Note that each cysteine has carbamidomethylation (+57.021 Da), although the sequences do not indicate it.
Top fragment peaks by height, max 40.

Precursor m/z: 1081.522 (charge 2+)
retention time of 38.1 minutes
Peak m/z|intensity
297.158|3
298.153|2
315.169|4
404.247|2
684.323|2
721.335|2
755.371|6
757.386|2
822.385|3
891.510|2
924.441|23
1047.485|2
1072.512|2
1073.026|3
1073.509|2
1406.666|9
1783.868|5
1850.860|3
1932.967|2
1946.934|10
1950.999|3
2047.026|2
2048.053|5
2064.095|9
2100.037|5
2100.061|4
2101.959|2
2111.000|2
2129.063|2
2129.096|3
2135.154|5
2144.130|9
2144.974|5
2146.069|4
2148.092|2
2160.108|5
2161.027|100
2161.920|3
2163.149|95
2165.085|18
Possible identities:
  NTVPGSQAPDLM[Oxidation]ITDSN[Deamidated]GSIK (prob. 0.80)
  another sequence or form (prob. 0.20)
Precursor neutral mass: 2161.029 Da
Fragment assignments: 404.247 -> y4+ | 721.335 -> y7+ +DSN[Deamidated] | 822.385 -> y8+ +T | 924.441 -> y18++ | 1946.934 -> y19+ +V | 315.169 -> b3+ +NTV | 684.323 -> b7+ | 755.371 -> b8+ +A | 1783.868 -> y18-CH4SO+ | 297.158 -> b3-H2O+ | 1072.512 -> precursor-H2O++ | 1073.026 -> precursor-NH3++

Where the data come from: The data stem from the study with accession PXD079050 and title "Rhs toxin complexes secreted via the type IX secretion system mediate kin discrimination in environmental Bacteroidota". This one is from Chryseobacterium nematophagum. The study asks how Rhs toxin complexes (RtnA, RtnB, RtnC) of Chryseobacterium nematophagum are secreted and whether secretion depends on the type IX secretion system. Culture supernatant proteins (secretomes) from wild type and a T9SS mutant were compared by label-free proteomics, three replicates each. The sample: material: culture supernatant (secreted proteins); genotype: wild type; time: overnight culture; extract: TCA precipitation. The protease used was trypsin. Acquisition instrument: timsTOF HT.